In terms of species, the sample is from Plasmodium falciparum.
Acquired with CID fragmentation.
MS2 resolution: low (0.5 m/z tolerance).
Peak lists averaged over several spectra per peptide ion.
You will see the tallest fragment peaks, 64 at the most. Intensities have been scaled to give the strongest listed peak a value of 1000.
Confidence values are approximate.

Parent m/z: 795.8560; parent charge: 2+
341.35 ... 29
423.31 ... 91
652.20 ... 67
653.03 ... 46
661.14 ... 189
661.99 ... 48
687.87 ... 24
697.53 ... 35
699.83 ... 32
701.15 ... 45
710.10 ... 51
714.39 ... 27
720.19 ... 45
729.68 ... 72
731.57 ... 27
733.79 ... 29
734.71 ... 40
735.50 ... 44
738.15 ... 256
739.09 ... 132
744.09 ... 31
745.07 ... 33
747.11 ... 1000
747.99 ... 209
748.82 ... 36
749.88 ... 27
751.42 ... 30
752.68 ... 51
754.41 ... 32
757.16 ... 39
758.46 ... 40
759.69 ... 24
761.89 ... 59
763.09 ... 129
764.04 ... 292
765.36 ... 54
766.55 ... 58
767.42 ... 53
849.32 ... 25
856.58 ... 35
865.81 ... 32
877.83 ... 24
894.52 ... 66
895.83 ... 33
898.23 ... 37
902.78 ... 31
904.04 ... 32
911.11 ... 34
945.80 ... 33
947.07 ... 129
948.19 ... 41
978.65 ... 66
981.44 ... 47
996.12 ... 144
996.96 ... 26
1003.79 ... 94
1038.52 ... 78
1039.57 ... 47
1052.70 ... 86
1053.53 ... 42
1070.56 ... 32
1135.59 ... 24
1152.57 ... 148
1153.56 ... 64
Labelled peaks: 423.31 [y(3) +YLK] | 765.36 [y(6) +ENV] | 894.52 [y(7) +E] | 981.44 [y(8) +S] | 1038.52 [y(9) +G] | 1152.57 [y(10) +N] | 1135.59 [y(10)-17] | 661.14 [y(12)-98^2] | 1070.56 [b(11)-98] | 747.11 [precursor-98^2] | 1039.57 [y(9) M+1] | 1153.56 [y(10) M+1]
Putative peptide: TAS(+79.97)VNGSEENVYLK - moderate; or T(+79.97)ASVNGSEENVYLK - very weak
The site of the modification is ambiguous.